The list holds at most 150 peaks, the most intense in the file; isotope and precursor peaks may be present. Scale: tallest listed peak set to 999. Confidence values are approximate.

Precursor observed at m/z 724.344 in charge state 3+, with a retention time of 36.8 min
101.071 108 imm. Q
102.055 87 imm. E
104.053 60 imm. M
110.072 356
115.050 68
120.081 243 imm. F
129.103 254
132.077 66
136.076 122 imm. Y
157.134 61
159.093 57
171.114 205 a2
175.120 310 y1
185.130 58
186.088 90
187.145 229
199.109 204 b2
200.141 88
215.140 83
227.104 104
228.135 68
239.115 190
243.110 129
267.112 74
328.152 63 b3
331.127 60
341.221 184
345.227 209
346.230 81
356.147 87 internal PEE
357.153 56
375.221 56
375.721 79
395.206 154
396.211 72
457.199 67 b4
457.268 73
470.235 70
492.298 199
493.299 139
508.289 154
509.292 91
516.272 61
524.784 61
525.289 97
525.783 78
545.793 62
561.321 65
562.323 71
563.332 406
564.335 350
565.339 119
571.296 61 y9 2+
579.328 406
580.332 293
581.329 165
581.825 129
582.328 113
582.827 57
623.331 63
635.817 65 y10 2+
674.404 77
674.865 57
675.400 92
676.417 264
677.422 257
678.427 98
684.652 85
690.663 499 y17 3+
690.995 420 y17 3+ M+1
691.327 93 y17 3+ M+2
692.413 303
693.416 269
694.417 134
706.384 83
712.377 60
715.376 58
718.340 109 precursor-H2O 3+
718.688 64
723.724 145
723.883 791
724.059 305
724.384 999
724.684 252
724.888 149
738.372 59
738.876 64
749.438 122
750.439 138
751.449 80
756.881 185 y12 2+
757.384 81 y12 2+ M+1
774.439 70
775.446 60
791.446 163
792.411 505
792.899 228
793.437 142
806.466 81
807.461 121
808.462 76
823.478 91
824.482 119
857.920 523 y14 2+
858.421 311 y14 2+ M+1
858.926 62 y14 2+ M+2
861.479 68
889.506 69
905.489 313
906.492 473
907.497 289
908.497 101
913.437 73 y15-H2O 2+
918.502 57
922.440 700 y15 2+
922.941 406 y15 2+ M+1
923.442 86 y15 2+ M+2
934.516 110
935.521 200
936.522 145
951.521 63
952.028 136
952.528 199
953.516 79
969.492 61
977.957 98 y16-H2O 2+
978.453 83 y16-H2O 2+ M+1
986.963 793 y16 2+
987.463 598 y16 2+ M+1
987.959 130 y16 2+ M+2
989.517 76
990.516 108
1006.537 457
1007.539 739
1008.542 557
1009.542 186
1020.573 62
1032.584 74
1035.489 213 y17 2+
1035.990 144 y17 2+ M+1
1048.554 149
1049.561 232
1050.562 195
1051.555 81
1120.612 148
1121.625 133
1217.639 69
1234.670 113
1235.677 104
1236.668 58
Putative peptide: TPEEMAELERFAATYQER
Assignment confidence: very likely, 90%
Molecular formula: C93H143N25O33S
Intensity explained: 28%
Cleavages seen: 8 of 17
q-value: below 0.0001
Protein: TPR domain protein (DVU_1578, Q72BQ6)
Taxon: Nitratidesulfovibrio vulgaris
Observed mass: 2170.010 Da
Order taken from the database: M5-A6, E7-L8, R10-E17
Likely interfering peptide: HTGVLALGGQNLTNDIAFGLR, 3+, precursor 723.07. Ions: 239.115 -> b2 | 345.227 -> y3 | 395.206 -> b4 | 492.298 -> y4 | 508.289 -> b5 | 563.332 -> y5 | 579.328 -> b6 | 676.417 -> y6 | 692.413 -> b7 | 749.438 -> b8 | 791.446 -> y7 | 905.489 -> y8 | 934.516 -> b10 | 1006.537 -> y9 | 1048.554 -> b11

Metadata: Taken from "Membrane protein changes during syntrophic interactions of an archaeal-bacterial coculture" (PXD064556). Species in the dataset: Nitratidesulfovibrio vulgaris str. Hildenborough and Methanococcus maripaludis S2. Conditions of this sample: material: whole cells; medium: CCMA medium, anaerobic, 37 °C; time: stationary phase. Protease used: trypsin. Instrument and fragmentation method: Orbitrap Exploris 480, HCD.